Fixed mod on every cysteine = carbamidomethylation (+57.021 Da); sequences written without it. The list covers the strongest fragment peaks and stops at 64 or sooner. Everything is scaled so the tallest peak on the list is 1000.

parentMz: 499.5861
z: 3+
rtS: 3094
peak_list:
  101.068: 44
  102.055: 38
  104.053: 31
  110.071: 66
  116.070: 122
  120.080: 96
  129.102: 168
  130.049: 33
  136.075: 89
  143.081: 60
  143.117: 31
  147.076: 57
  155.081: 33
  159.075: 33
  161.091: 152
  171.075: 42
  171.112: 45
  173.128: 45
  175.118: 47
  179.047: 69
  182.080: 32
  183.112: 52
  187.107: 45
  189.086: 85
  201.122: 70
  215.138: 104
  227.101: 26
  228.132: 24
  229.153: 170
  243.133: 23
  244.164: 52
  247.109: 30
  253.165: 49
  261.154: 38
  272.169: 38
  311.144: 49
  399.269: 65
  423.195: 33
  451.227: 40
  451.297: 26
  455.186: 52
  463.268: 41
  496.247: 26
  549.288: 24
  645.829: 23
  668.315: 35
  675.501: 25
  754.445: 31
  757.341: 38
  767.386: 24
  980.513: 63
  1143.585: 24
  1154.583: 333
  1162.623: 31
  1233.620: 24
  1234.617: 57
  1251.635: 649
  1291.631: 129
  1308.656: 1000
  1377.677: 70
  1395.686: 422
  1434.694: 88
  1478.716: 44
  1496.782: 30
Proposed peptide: TSGPGARISSSSFSR
ID confidence: near certain
Also possible: nothing close
Molecular formula: C61H101N21O23; Share of listed intensity explained: 61%
Peak identities:
- 175.118: y1
- 496.247: y4
- 757.341: y7
- 549.288: y10++
- 1154.583: y11
- 1251.635: y12
- 1308.656: y13
- 1395.686: y14
- 189.086: b2
- 1233.620: y12-H2O
- 1234.617: y12-NH3
- 1291.631: y13-NH3
- 645.829: y13-H2O++
- 1377.677: y14-H2O
- 171.075: b2-H2O
- 161.091: a2
- 155.081: internal GP
- 173.128: internal IS-CO
- 183.112: internal IS-H2O
- 201.122: internal IS
- 120.080: F immonium

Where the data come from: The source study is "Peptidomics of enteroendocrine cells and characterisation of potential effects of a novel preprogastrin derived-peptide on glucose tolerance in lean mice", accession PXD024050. Sample: Mus musculus. A protease was not used on the sample before the peptides were measured. Spectrometer: Q Exactive.